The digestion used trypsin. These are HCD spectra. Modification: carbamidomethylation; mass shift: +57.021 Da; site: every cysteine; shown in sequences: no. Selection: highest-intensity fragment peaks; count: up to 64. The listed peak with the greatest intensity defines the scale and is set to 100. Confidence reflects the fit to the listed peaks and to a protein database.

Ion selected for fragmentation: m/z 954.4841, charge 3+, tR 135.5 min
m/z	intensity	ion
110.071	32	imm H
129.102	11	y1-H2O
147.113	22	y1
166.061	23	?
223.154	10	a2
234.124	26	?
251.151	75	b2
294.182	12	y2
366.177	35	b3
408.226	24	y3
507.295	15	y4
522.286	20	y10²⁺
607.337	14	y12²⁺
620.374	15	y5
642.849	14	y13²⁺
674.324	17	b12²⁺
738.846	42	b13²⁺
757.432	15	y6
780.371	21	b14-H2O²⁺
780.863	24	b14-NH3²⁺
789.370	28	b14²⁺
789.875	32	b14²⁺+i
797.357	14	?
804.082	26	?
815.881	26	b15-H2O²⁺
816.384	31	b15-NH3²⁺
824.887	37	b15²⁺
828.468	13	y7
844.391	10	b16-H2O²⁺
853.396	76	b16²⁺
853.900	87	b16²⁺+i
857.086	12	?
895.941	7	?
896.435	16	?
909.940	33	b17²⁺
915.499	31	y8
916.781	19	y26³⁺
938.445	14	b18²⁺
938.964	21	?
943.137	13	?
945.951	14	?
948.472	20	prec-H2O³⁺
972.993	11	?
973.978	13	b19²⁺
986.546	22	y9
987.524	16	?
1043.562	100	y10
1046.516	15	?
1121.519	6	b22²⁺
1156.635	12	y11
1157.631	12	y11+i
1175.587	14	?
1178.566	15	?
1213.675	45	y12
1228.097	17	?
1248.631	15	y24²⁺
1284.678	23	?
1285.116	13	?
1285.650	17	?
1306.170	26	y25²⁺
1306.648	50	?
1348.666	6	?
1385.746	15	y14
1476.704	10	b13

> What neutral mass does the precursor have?
With 1.00728 as the proton mass, (m/z − 1.00728) × 3 = 2860.430 Da.

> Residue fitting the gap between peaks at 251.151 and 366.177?
Spacing 115.026 -> aspartate (D), residue mass 115.027.

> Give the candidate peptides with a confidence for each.
LHDFGYRGVSSQETAGIGASAHLVNFK
Certainty: 99%
Alternatives: none found